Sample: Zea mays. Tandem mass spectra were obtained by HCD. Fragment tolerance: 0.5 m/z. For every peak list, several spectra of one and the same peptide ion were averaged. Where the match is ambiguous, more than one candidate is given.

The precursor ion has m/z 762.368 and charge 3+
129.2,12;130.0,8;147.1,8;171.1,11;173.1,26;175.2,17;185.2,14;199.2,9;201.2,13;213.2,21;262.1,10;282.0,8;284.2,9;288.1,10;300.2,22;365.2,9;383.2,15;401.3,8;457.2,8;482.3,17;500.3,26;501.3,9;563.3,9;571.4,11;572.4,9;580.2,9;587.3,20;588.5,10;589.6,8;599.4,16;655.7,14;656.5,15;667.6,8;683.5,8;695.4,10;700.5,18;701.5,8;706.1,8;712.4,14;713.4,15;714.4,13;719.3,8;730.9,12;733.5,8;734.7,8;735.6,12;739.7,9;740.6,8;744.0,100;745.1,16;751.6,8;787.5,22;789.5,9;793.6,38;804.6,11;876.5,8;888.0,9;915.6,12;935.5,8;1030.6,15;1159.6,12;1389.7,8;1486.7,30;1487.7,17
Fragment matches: 175.2 (y1 +R); 262.1 (y2 +S); 587.3 (y5 +STH); 700.5 (y6 +L); 787.5 (y7 +S); 915.6 (y8 +Q); 1030.6 (y9 +D); 1159.6 (y10 +E); 1389.7 (y12 +TE); 695.4 (y12²⁺); 1486.7 (y13 +P); 744.0 (y13²⁺); 733.5 (y20³⁺); 201.2 (b2 +SL); 571.4 (y10-H2O²⁺); 173.1 (a2); 482.3 (b5-H2O or y4-H2O); 500.3 (y4 or b5); 793.6 (y14²⁺ or b15²⁺); 588.5 (y5 13C); 701.5 (y6 13C); 1487.7 (y13 13C)
Potential peptides:
1. SLPDSTVVPTEEDQSLSTHSR 99%
PTMs: none | Chemical formula: C94H153N27O39 | Calculated monoisotopic mass: 2284.0819 Da | Backbone bonds with an ion: 12 of 20 | Residues whose order the peaks leave open: P3-V8, T10-E11, S17-H19